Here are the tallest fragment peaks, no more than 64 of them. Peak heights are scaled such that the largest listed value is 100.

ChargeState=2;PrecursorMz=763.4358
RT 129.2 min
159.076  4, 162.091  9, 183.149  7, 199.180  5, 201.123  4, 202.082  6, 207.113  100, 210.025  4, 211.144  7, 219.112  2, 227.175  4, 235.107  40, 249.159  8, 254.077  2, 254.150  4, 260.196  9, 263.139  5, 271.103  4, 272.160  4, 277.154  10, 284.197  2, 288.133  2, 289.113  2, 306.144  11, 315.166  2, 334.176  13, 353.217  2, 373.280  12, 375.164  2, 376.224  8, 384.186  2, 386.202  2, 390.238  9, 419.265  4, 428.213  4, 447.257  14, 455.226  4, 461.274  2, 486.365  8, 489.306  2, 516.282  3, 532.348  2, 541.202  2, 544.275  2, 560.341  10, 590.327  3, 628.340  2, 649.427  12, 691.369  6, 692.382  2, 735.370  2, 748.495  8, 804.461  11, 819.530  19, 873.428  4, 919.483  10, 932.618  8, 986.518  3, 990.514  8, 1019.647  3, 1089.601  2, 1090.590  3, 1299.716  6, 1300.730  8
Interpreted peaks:
260.196 y2
373.280 y3
486.365 y4
649.427 y5
748.495 y6
819.530 y7
932.618 y8
1019.647 y9
235.107 b2
306.144 b3
288.133 b3-H2O
375.164 b4-H2O
207.113 a2
159.076 int. AS
199.180 int. IL-CO
201.123 int. SL
202.082 int. SN
219.112 int. FA
227.175 int. IL
249.159 int. YI-CO
254.150 int. SLA-H2O
263.139 int. VY
271.103 int. SNS-H2O
272.160 int. SLA
277.154 int. YI
284.197 int. LAV
289.113 int. SNS
315.166 int. NSL
334.176 int. AVY
376.224 int. VYI
386.202 int. NSLA
390.238 int. YIL
447.257 int. LAVY
489.306 int. VYIL
Interpretation: SFASNSLAVYILIK 99%
Precursor mass error: +1.2 ppm | Share of listed intensity explained: 72% | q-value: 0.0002 | Precursor neutral mass: 1524.857 Da | Order taken from the database: S1-F2, S4-N5, I13-K14

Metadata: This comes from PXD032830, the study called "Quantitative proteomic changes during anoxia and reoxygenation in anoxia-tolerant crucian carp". Sample details: organism: Carassius carassius. The sample was digested using trypsin. Instrument: Q Exactive.